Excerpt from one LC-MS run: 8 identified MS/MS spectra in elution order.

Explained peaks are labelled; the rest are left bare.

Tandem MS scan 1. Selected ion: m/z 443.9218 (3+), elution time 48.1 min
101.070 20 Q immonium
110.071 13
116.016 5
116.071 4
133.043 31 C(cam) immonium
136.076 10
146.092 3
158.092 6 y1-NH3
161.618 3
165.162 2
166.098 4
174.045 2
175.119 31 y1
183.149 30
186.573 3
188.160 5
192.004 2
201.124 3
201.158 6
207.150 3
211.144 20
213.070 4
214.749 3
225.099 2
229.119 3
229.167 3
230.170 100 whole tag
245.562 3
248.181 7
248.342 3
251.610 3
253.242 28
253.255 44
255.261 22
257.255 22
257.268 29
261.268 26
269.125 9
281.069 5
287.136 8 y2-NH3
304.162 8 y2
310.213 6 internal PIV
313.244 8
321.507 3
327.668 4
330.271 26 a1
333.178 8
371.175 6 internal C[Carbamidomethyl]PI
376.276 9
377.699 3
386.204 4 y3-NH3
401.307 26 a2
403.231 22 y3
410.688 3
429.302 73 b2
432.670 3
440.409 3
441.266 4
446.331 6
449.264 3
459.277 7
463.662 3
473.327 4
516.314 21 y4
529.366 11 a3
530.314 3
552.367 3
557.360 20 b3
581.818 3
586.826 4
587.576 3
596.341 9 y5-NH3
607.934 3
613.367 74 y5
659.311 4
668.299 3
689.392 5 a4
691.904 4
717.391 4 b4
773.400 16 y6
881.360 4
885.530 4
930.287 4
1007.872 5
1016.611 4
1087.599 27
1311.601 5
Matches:
1. K[TMT6plex]AQC[Carbamidomethyl]PIVER | 0.95
Modified residues: a TMT 6/10/11-plex tag on K1 and carbamidomethylation on C4
Neutral mass: 1328.744 Da

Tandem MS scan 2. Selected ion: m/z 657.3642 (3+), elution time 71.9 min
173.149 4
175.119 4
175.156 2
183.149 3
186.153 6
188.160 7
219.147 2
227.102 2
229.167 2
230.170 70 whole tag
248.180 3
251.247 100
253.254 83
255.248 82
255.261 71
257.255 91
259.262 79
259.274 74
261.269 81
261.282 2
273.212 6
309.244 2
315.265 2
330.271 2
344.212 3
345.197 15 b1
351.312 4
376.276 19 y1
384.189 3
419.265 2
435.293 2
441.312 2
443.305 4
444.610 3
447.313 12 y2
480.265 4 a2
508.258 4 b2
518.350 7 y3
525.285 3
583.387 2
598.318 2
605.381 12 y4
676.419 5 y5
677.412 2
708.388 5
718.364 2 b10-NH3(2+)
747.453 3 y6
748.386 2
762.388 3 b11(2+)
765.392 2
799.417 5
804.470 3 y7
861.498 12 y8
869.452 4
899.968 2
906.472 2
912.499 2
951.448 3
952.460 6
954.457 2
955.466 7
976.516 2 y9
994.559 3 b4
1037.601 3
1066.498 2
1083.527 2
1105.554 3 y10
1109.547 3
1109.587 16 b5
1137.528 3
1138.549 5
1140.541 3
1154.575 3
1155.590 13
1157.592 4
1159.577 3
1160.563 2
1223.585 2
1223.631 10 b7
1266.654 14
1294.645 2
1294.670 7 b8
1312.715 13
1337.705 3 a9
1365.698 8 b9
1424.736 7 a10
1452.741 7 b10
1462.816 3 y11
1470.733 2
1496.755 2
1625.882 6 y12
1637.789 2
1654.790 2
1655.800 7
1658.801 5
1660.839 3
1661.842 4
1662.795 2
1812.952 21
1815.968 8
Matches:
1. [TMT6plex]-DYK[TMT6plex]EN[Deamidated]GGAASAAK[TMT6plex] | 0.90
Modified residues: a TMT 6/10/11-plex tag on the N-terminus, a TMT 6/10/11-plex tag on K3, deamidation on N5 and a TMT 6/10/11-plex tag on K13
Neutral mass: 1969.071 Da

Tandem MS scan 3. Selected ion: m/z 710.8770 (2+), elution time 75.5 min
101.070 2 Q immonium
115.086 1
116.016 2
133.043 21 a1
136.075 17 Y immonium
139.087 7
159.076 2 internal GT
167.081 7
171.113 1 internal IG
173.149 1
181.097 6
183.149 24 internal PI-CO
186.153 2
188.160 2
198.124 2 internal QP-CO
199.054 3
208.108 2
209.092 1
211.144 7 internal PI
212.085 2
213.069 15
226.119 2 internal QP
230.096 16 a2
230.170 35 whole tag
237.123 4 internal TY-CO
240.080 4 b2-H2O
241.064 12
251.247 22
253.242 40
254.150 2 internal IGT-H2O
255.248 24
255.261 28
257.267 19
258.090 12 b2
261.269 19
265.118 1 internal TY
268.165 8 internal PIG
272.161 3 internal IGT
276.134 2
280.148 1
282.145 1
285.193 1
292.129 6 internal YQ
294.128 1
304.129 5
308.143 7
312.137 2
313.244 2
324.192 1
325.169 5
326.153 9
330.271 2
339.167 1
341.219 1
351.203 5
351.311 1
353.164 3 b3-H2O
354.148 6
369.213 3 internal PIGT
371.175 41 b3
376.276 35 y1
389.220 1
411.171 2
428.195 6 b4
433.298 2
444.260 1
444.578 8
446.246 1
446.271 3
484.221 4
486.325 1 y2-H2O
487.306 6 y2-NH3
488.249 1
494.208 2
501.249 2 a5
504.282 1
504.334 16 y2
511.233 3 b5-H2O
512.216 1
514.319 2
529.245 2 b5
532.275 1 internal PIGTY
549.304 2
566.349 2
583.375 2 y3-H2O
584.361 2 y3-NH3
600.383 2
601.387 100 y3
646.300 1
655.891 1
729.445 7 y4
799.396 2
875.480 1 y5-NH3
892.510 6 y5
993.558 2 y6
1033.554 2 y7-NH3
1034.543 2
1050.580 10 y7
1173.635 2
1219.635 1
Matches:
1. C[Carbamidomethyl]PIGTYQPQK[TMT6plex] | 0.99
Modified residues: carbamidomethylation on C1 and a TMT 6/10/11-plex tag on K10
Neutral mass: 1419.739 Da

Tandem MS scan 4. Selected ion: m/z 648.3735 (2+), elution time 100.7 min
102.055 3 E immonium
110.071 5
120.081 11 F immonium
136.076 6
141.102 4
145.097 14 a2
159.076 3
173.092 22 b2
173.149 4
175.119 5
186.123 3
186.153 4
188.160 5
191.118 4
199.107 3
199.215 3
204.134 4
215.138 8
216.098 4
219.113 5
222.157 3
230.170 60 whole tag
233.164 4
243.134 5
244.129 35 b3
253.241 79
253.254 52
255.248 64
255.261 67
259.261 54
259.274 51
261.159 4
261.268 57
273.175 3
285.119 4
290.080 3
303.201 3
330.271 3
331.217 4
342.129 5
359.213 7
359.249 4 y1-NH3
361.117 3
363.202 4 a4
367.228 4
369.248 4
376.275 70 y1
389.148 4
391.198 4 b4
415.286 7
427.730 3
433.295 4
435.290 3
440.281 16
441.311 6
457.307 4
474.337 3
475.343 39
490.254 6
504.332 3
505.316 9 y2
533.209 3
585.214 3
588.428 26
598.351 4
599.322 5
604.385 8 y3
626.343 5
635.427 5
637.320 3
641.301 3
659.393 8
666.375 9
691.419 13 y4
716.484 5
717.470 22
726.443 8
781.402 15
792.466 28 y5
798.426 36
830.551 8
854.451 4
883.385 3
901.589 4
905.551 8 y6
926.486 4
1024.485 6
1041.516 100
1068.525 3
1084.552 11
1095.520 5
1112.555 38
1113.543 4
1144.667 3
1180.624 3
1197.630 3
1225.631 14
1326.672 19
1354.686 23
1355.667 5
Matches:
1. TAAFITSVEK[TMT6plex] | 0.99
Modified residues: a TMT 6/10/11-plex tag on K10
Neutral mass: 1294.732 Da

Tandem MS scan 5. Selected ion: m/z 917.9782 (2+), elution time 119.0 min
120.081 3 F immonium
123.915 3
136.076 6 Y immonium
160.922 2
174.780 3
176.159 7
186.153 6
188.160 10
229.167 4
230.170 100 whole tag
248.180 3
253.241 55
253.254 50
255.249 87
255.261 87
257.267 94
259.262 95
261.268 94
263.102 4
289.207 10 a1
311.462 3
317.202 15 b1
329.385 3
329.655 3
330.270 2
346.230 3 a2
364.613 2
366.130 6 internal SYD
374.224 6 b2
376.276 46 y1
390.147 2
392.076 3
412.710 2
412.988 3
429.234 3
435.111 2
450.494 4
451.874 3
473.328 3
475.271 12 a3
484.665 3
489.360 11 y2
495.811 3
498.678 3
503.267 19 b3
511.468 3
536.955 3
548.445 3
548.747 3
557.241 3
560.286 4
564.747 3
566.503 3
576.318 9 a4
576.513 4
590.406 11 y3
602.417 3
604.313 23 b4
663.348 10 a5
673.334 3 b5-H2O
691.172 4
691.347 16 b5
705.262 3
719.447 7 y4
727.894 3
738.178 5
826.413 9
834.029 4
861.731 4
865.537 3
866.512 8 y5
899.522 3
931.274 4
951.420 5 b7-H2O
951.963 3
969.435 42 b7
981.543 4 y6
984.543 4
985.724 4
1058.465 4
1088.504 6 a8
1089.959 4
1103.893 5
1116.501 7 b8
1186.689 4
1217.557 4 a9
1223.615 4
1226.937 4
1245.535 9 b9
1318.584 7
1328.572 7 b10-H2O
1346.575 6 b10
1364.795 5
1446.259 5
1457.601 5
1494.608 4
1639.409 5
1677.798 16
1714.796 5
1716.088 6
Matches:
1. [TMT6plex]-SGETSYDFETLK[TMT6plex] | 0.99
Modified residues: a TMT 6/10/11-plex tag on the N-terminus and a TMT 6/10/11-plex tag on K12
Neutral mass: 1833.942 Da
Specificity: one end was not made by the enzyme

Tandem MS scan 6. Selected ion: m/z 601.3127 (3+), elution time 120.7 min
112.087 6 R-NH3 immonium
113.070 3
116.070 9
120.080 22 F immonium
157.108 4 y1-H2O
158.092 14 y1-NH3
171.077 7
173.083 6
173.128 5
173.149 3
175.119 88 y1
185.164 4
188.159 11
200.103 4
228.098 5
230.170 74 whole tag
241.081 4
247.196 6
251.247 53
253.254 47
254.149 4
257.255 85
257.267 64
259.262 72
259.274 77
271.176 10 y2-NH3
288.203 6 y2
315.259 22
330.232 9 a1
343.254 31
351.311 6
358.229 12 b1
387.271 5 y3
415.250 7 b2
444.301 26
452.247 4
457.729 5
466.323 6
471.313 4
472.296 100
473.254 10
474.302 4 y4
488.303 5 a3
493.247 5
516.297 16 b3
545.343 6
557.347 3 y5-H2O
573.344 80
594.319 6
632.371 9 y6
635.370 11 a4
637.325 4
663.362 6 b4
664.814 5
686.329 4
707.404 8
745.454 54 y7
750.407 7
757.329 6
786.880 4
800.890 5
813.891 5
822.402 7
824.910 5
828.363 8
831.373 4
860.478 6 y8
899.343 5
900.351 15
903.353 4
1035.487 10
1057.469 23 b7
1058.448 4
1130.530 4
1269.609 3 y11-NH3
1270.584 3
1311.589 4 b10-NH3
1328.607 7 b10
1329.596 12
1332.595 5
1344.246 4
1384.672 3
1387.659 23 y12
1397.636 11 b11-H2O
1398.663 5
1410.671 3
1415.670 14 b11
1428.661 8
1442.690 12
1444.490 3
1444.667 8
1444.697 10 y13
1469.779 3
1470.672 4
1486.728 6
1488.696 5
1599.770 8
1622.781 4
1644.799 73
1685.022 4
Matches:
1. [TMT6plex]-QGTFQEDLGTSVLR plus a sodium ion in place of a proton (+21.982 Da), site not determined | 0.90
Neutral mass: 1800.916 Da

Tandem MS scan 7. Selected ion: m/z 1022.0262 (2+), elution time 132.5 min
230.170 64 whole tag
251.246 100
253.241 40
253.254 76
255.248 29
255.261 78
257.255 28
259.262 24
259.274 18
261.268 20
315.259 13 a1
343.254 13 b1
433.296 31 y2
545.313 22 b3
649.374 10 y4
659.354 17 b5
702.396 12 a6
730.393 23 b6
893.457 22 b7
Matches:
1. [TMT6plex]-LSDGGAYVC[Carbamidomethyl]EITN[Deamidated]GK[TMT6plex] | 0.85
Modified residues: a TMT 6/10/11-plex tag on the N-terminus, carbamidomethylation on C9, deamidation on N13 and a TMT 6/10/11-plex tag on K15
Neutral mass: 2042.038 Da

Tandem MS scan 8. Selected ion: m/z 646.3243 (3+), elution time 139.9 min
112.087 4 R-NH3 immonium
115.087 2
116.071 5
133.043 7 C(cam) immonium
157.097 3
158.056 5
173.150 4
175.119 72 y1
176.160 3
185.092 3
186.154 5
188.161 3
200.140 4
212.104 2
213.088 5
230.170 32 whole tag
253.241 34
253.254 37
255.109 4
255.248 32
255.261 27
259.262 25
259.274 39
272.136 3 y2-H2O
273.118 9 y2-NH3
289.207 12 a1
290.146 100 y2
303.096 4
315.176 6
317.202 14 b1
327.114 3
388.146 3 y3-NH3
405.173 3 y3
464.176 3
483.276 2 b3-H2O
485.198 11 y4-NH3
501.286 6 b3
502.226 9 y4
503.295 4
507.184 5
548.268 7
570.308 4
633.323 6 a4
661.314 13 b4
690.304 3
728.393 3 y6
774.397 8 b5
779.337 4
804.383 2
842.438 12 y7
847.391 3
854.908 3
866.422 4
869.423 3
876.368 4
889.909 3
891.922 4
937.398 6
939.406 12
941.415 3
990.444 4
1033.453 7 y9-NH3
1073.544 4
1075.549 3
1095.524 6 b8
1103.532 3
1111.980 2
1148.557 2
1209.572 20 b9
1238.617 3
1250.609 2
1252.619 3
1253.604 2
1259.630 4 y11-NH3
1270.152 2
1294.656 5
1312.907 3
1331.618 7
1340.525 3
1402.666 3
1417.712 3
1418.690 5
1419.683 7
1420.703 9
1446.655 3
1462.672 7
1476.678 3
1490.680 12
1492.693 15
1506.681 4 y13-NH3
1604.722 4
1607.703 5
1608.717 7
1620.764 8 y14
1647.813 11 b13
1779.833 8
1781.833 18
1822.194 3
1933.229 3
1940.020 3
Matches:
1. [TMT6plex]-SPSC[Carbamidomethyl]LLADNILPDDR plus a sodium ion in place of a proton (+21.982 Da), site not determined | 0.90
Neutral mass: 1935.951 Da

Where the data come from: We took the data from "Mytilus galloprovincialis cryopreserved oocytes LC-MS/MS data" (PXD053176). Organism: Mytilus galloprovincialis. Conditions of this sample: material: oocytes; multiplexed conditions: seawater control, DMSO 1.5 M, ethylene glycol 1.5 M, each cryoprotectant with flash freezing or monitored slow freezing; fraction: 3. Peptides were generated by digestion with trypsin. The mass spectrometer was LTQ Orbitrap Elite.